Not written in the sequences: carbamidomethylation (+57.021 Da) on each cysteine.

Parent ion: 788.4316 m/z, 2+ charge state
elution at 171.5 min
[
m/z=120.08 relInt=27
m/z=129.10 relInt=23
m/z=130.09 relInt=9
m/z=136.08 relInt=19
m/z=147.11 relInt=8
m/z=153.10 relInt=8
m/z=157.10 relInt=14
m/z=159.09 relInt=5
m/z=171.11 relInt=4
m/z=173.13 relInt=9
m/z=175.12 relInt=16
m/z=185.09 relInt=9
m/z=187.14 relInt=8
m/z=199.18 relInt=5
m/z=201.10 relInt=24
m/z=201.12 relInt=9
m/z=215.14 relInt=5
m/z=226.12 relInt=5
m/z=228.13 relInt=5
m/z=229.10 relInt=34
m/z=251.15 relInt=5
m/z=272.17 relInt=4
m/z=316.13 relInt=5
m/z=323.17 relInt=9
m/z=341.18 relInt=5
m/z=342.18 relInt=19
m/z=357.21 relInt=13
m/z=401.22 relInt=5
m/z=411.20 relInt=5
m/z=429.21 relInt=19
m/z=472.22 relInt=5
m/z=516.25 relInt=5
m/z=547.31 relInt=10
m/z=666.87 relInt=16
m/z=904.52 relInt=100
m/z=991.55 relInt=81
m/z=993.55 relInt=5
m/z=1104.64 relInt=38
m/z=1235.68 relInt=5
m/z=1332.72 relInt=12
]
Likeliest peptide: (+43.01)-ISPMLSPFISSVVR
How sure: 0.99
Other contenders: nothing close
Mods: carbamylation on the N-terminus; Formula: C71H118N18O20S; Calculated monoisotopic mass: 1574.8490 Da; Precursor mass error: -0.3 ppm; Intensity explained: 81%; Bond coverage: 8 of 13; Protein's organism: Homo sapiens; Order not shown by the fragments: P7-I9, S10-V13
Explained peaks:
120.08  immonium F
129.10  a1
157.10  b1
173.13  int LS-CO
175.12  y1
185.09  int SP
201.10  int PM-CO
201.12  int LS
226.12  b2-H2O
229.10  int PM
316.13  int SPM
323.17  b3-H2O
341.18  b3
342.18  int PML
429.21  int SPML
472.22  b4
547.31  y5
666.87  y12²⁺
904.52  y8
991.55  y9
1104.64  y10
1235.68  y11
1332.72  y12

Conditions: Organism of origin: Homo sapiens. The sample: run type: fraction series; strain: HEK293; material: cells; dose: 1 mg peptide; fraction: 04. Enzymatic digestion was performed using trypsin. Fragmentation technique: HCD.